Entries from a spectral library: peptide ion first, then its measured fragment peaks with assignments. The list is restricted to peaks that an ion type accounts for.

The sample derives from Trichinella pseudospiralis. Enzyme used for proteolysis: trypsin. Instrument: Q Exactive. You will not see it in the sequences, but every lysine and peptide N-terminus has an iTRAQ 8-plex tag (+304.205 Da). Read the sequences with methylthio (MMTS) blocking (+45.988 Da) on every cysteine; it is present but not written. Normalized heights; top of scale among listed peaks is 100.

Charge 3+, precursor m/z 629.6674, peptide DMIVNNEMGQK
102.055 [13%] imm E
104.053 [24%] imm M
186.086 [11%] internal-GQ
214.117 [11%] internal-VN
216.096 [5%] internal-NE-CO
226.082 [5%] internal-NE-H2O
229.092 [16%] internal-NN
244.091 [5%] internal-NE
305.207 [12%] whole tag
420.233 [78%] b1
451.313 [54%] y1
523.278 [13%] a2
551.273 [92%] b2
562.345 [12%] y2-NH3
619.363 [6%] y3-NH3
636.386 [63%] y3
664.357 [100%] b3
763.423 [40%] b4
767.430 [19%] y4
877.465 [17%] b5
Assignment confidence: very high

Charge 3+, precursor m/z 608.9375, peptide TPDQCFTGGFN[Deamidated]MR
101.071 [9%] imm Q
104.054 [2%] imm M
158.093 [5%] y1-NH3
175.119 [20%] y1
185.093 [3%] internal-PD-CO
213.086 [11%] internal-PD
221.128 [2%] internal-FT-CO
249.122 [1%] internal-FT
289.133 [7%] y2-NH3
306.159 [100%] y2
341.145 [12%] internal-PDQ
403.176 [4%] y3-H2O
406.255 [39%] b1
421.186 [7%] y3
600.324 [2%] b3-H2O
618.333 [15%] b3
625.275 [5%] y5
682.295 [12%] y6
728.385 [1%] b4-H2O
746.393 [13%] b4
783.340 [10%] y7
895.388 [5%] b5
930.414 [4%] y8
1079.422 [2%] y9
Assignment confidence: very high

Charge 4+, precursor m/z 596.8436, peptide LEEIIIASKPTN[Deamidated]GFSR
102.055 [13%] imm E
157.133 [5%] internal-IA-CO
158.092 [4%] y1-NH3
171.112 [2%] internal-PT-CO
175.118 [11%] y1
185.128 [4%] internal-IA
199.107 [2%] internal-PT
199.180 [13%] internal-II-CO
227.174 [6%] internal-II
245.123 [4%] y2-NH3
259.092 [5%] internal-EE
390.185 [8%] y7++
390.295 [4%] a1
418.290 [31%] b1
466.240 [47%] y4
519.337 [4%] a2
547.332 [25%] b2
581.265 [8%] y5
606.331 [5%] y8++
648.377 [11%] a3
649.848 [17%] y9++
676.373 [100%] b3
682.308 [7%] y6
685.365 [23%] y10++
741.907 [17%] y11++
761.462 [8%] a4
762.341 [4%] y7-NH3
779.364 [58%] y7
789.457 [56%] b4
798.453 [6%] y12++
902.545 [26%] b5
Assignment confidence: very high